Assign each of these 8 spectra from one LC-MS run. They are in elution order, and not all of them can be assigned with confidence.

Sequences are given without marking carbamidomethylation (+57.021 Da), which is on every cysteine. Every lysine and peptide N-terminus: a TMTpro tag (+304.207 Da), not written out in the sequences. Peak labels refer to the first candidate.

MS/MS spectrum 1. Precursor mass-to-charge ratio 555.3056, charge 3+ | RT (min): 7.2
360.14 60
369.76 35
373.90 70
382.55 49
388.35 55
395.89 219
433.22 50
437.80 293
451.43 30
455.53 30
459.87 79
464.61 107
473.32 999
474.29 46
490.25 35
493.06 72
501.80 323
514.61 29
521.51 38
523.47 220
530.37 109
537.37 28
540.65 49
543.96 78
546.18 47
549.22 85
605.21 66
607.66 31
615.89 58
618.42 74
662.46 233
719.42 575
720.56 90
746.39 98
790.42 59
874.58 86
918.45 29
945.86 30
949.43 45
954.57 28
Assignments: 605.21 y3 | 662.46 y4 | 719.42 y5 | 360.14 y5^2+ | 790.42 y6 | 395.89 y6^2+ | 918.45 y7 | 459.87 y7^2+ | 490.25 b2 | 618.42 b3 | 746.39 b4 | 874.58 b5 | 437.80 b5^2+ | 473.32 b6^2+ | 501.80 b7^2+ | 530.37 b8^2+ | 549.22 parent-18^3+ | 720.56 y5 M+1
Sequence: QGQQQAGGD(-h2o)GK (0.85)
Mods: dehydration on D9; Residues the ladder does not order: Q1-G2, D9-K11

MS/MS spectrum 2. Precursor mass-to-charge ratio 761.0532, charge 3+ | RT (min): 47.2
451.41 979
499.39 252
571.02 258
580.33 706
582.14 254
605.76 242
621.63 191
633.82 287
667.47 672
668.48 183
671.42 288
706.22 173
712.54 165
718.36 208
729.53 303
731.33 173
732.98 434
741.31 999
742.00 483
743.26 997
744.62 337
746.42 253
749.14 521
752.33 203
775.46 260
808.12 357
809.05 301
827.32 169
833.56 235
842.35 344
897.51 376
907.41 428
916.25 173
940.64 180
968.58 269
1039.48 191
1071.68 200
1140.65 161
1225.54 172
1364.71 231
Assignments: 451.41 y1 | 580.33 y2 | 667.47 y3 | 940.64 y6 | 499.39 y7^2+ | 897.51 b6 | 968.58 b7 | 1039.48 b8 | 1140.65 b9 | 571.02 b9^2+ | 671.42 b12^2+ | 808.12 b15^2+ | 916.25 b17^2+ | 633.82 b11-18^2+ | 668.48 y3 M+1
Sequence: GTSFEAAATSGGSAS(fo)SEK (0.45); GTSFEAAATSGGS(fo)ASSEK (0.40)

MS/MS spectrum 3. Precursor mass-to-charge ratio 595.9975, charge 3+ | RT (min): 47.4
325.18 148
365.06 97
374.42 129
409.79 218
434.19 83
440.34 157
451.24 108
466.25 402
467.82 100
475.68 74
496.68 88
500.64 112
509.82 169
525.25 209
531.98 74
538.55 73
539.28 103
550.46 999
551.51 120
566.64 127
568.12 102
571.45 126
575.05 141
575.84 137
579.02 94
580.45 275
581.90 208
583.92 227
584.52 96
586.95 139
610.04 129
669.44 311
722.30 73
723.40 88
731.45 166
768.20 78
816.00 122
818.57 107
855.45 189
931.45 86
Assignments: none made
Sequence: unassigned

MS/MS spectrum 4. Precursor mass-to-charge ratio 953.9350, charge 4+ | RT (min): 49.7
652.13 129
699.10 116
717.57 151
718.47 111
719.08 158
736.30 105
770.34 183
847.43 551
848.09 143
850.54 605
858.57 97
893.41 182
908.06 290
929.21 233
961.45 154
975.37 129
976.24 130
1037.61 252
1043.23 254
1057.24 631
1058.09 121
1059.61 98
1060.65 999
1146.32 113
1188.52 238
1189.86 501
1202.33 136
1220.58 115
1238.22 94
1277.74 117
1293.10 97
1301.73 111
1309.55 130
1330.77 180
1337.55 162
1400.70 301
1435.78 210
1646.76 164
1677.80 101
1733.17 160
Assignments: 893.41 y8 | 1337.55 y12 | 850.54 y16^2+ | 975.37 b13^2+ | 1057.24 b14^2+ | 1189.86 b17^2+ | 1238.22 b18^2+ | 1277.74 b19-18^2+
Sequence: VYREEEEEEEEGHYPPAPPPYSETDSQASR as its M+1 isotope (0.60)

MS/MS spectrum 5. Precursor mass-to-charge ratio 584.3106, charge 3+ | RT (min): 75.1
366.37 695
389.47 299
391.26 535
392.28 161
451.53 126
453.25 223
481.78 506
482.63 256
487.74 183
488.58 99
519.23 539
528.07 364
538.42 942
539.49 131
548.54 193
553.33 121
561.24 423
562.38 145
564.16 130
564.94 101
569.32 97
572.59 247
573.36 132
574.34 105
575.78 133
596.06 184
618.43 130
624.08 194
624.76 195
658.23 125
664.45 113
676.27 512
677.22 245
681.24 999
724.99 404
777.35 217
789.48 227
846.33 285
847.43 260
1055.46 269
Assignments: 391.26 y3 | 561.24 y5 | 676.27 y6 | 846.33 y8 | 487.74 y9^2+ | 664.45 b3 | 777.35 b4 | 481.78 b6^2+ | 538.42 b7^2+ | 596.06 b8^2+ | 624.76 b9^2+ | 681.24 b10^2+ | 658.23 y6-18 | 392.28 y3 M+1 | 562.38 y5 M+1 | 677.22 y6 M+1
Sequence: ET(fo)TIQGLDGLSER (0.45); ETT(fo)IQGLDGLSER (0.45)

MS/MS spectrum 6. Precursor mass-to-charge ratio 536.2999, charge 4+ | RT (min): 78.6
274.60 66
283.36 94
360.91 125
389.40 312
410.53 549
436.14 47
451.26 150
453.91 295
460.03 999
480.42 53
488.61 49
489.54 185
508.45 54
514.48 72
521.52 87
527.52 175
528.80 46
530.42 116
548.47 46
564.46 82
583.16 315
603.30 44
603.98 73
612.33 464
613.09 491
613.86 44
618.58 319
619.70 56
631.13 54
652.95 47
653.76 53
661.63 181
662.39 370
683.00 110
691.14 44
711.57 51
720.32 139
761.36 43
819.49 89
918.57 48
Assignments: 451.26 y1 | 283.36 y2^2+ | 389.40 y4^2+ | 453.91 y5^2+ | 489.54 y6^2+ | 612.33 y8^2+ | 661.63 y9^2+ | 711.57 y10^2+ | 720.32 b4 | 360.91 b4^2+ | 819.49 b5 | 918.57 b6 | 583.16 b8^2+ | 618.58 b9^2+ | 683.00 b10^2+ | 603.30 y8-18^2+ | 652.95 y9-18^2+
Sequence: TGQEVVFVAEPDNK as its M+1 isotope (0.99)
Mods: only the fixed ones; Residues the ladder does not order: T1-E4, F7-V8, P11-D12

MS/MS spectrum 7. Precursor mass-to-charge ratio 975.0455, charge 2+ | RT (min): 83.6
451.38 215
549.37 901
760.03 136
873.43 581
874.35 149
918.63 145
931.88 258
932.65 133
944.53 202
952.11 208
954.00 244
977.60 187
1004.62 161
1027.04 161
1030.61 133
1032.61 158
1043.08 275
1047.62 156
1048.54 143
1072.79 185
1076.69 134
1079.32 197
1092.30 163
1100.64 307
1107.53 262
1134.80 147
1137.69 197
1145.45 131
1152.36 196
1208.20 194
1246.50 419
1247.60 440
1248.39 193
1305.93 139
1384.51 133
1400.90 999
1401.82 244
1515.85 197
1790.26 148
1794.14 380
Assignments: 451.38 y1 | 977.60 y6 | 1076.69 y7 | 1400.90 y10 | 1515.85 y11 | 549.37 b2 | 873.43 b5 | 874.35 b5 M+1 | 1401.82 y10 M+1
Sequence: EDPNLVPSIS(fo)NK (0.45); EDPNLVPS(fo)ISNK (0.45)

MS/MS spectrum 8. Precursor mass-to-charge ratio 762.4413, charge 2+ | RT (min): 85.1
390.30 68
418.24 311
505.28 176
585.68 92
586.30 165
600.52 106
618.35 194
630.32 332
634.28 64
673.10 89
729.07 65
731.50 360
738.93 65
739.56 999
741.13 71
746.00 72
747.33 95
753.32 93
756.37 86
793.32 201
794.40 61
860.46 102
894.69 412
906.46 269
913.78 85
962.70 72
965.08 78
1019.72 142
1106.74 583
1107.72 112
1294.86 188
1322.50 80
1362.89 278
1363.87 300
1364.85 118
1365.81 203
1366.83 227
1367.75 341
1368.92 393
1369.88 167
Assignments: 630.32 y6 | 793.32 y7 | 906.46 y8 | 1019.72 y9 | 1106.74 y10 | 418.24 b1 | 505.28 b2 | 618.35 b3 | 731.50 b4 | 894.69 b5 | 600.52 b3-18 | 390.30 a1 | 753.32 parent-18^2+ | 794.40 y7 M+1 | 1107.72 y10 M+1
Sequence: LSILYPAT(fo)TGR (0.45); LSILYPATT(fo)GR (0.45)

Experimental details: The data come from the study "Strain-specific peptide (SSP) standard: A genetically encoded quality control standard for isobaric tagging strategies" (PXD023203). The biological source of the sample is Mus musculus. Conditions of this sample: material: liver; mixed channels: liver from 8 mouse strains (129S1/SvImJ, A/J, C57BL/6J, CAST/EiJ, NOD/ShiLtJ, NZO/HlLtJ, PWK/PhJ, WSB/EiJ). Proteins were digested with trypsin. The instrument in this experiment was Orbitrap Eclipse; ions were fragmented by CID. Low-resolution MS/MS; allow 0.5 m/z on fragment masses.